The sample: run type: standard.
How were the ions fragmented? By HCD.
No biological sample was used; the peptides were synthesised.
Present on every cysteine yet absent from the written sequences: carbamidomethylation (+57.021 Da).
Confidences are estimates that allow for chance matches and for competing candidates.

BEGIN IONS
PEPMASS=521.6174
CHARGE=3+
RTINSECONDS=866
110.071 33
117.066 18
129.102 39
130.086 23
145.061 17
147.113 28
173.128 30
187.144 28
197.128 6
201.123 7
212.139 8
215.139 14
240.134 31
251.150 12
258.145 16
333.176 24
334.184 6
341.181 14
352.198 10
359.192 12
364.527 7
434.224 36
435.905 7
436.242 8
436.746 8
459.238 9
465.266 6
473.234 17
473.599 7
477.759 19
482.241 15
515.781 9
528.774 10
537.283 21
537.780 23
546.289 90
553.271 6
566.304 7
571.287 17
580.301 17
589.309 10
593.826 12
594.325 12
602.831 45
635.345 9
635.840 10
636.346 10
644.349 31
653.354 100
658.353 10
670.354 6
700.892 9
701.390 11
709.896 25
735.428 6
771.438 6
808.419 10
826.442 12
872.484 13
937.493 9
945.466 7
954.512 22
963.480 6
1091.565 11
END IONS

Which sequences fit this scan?
GSLTLHQRVHTGEK (almost certain)

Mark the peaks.
y1 = 147.113 | y3 = 333.176 | y4 = 434.224 | y5 = 571.287 | y6 = 670.354 | y8 = 954.512 | y8(2+) = 477.759 | y9 = 1091.565 | y9(2+) = 546.289 | y10(2+) = 602.831 | y11(2+) = 653.354 | y11(3+) = 435.905 | y12(2+) = 709.896 | y12(3+) = 473.599 | b2 = 145.061 | b3 = 258.145 | b4 = 359.192 | b12(2+) = 644.349 | y1-H2O = 129.102 | y1-NH3 = 130.086 | y5-H2O = 553.271 | y8-NH3 = 937.493 | y9-H2O(2+) = 537.283 | y9-NH3(2+) = 537.780 | y10-H2O(2+) = 593.826 | y12-H2O(2+) = 700.892 | y12-NH3(2+) = 701.390 | b3-H2O = 240.134 | b4-H2O = 341.181 | b12-H2O(2+) = 635.345 | b12-NH3(2+) = 635.840 | a2 = 117.066 | int. SL-CO = 173.128 | int. LT-CO = 187.144 | int. LT-H2O = 197.128 | int. SL = 201.123 | int. LT = 215.139 | int. LH = 251.150 | int. TLH = 352.198 | imm(H) = 110.071 | y11(3+) isotope = 436.242 | y10-H2O(2+) isotope = 594.325 | b12-NH3(2+) isotope = 636.346